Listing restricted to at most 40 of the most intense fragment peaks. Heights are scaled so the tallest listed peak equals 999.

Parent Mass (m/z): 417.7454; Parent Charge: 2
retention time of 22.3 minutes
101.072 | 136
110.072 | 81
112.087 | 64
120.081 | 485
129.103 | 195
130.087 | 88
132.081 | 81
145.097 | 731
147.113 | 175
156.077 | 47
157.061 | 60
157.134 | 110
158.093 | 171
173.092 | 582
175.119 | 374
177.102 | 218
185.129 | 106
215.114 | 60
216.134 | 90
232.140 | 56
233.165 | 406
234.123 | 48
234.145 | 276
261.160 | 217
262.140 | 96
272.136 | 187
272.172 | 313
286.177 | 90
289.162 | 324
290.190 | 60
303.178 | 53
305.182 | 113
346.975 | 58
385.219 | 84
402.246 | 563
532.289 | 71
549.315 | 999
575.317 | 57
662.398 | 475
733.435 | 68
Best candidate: TAIFIGGR
Match probability: 0.90
Competing matches: TALFIGGR 0.05
Formula: C38H63N11O10 | Calculated monoisotopic mass: 833.4759 Da | Error: +0.4 ppm | Intensity explained: 73% | Bond coverage: 7 of 7 | Residues the ladder does not order: none
Peak identities, taking the likeliest candidate: 112.09 R-NH3 immonium, 120.08 F immonium, 145.10 a2, 157.13 int(AI-CO), 158.09 y1-NH3, 173.09 b2, 175.12 y1, 185.13 int(AI), 215.11 y2-NH3, 232.14 y2, 233.17 int(IF-CO), 261.16 int(IF), 272.14 y3-NH3, 286.18 b3, 289.16 y3, 385.22 y4-NH3, 402.25 y4, 532.29 y5-NH3, 549.32 y5, 662.40 y6, 733.44 y7

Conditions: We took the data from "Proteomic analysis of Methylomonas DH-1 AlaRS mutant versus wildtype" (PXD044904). Sample: Methylomonas sp. Protein digestion was performed with trypsin. How were the spectra acquired? On Q Exactive Plus, using HCD.